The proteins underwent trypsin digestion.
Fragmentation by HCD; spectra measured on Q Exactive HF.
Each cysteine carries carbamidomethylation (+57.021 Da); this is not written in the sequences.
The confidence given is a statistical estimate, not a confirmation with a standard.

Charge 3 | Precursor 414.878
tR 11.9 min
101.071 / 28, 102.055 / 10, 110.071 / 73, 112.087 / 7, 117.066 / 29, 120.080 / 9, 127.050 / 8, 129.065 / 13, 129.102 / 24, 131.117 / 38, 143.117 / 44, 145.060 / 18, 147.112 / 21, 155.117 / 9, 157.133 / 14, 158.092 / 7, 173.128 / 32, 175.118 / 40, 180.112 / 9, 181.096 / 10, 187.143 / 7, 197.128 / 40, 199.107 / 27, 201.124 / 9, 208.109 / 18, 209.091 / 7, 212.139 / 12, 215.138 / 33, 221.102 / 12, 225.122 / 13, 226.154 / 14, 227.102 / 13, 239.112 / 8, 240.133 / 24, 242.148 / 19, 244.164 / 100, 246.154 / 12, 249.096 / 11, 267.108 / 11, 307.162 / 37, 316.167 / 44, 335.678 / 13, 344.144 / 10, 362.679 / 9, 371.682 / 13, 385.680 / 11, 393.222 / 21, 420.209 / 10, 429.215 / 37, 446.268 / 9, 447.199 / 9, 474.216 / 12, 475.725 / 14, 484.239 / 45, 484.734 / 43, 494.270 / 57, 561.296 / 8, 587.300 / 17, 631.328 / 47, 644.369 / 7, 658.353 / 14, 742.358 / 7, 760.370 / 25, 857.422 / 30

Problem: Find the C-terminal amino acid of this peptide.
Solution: That is arginine (R).

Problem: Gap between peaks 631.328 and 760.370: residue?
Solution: Peak-to-peak difference 129.042; matches glutamate (E), residue mass 129.043.

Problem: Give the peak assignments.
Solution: {"175.12": "y1", "246.15": "y2", "393.22": "y3", "494.27": "y4", "631.33": "y5", "316.17": "y5++", "760.37": "y6", "857.42": "y7", "429.22": "y7++", "145.06": "b2", "158.09": "y1-NH3", "307.16": "y5-H2O++", "742.36": "y6-H2O", "371.68": "y6-H2O++", "420.21": "y7-H2O++", "484.24": "y8-H2O++", "484.73": "y8-NH3++", "127.05": "b2-H2O", "240.13": "b3-H2O", "117.07": "a2", "173.13": "internal SL-CO", "199.11": "internal PE-CO", "201.12": "internal SL", "209.09": "internal PE-H2O", "221.10": "internal HT-H2O", "227.10": "internal PE", "239.11": "internal HT", "242.15": "internal LQ", "249.10": "internal EH-H2O", "267.11": "internal EH", "101.07": "imm(Q)", "102.06": "imm(E)", "110.07": "imm(H)", "112.09": "imm(R-NH3)", "120.08": "imm(F)"}

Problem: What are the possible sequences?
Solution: GSLQPEHTFAR
Conf.: 0.99

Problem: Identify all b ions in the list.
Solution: b2.

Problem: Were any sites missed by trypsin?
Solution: Count: 0.